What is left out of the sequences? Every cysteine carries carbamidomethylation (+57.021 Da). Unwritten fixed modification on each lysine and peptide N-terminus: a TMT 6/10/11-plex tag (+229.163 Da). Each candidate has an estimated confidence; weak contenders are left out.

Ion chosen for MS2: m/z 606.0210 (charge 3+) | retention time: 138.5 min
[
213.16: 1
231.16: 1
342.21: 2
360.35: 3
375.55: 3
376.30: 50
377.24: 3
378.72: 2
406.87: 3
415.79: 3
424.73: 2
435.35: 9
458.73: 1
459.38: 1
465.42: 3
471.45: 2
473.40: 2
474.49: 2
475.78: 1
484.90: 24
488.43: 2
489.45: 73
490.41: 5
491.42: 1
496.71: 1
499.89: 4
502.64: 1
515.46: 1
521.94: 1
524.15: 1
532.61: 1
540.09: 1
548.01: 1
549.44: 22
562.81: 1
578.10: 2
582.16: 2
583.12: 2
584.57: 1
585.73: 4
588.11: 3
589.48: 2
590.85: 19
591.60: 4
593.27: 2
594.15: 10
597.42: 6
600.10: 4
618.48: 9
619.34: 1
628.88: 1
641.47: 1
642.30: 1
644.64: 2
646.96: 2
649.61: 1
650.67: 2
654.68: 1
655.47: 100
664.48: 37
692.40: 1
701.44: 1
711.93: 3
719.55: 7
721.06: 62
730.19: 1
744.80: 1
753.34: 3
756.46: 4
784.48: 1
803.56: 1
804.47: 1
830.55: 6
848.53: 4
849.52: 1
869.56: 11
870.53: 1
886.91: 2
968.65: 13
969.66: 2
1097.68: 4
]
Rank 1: SPNLDLVETEIK (0.99)
Mods: only the fixed ones; Chemical formula: C75[13C]8H140N16[15N]2O26; Calculated monoisotopic mass: 1815.0395 Da; Intensity explained: 81%; Taxon: Homo sapiens; Observed mass: 1815.041 Da
Annotation: y4^2 360.35, y1 376.30, y1 13C 377.24, b6^2 435.35, y6-H2O^2 465.42, b7^2 484.90, y2 489.45, y2 13C 490.41, b8^2 549.44, b9-H2O^2 590.85, y3 618.48, y3 13C 619.34, b10-H2O^2 655.47, b10^2 664.48, b11-H2O^2 711.93, y4 719.55, b11^2 721.06, b5 756.46, y5-H2O 830.55, y5 848.53, y5 13C 849.52, b6 869.56, b6 13C 870.53, b7 968.65, b7 13C 969.66, b8 1097.68

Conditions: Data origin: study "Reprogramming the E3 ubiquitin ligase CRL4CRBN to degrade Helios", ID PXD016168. The sample originates from Homo sapiens. Experimental condition: run type: fraction series; strain: Jurkat; material: cells; health: T-cell acute lymphoblastic leukemia cell line; time: 4 hours; tmt channels: vehicle (DMSO) x3, ALV1 1 µM, ALV2 1 µM; fraction: 11. The peptides come from proteins digested with trypsin. Precursors were fragmented using CID; instrument: Orbitrap Fusion Lumos. Low-resolution MS/MS; allow 0.5 m/z on fragment masses.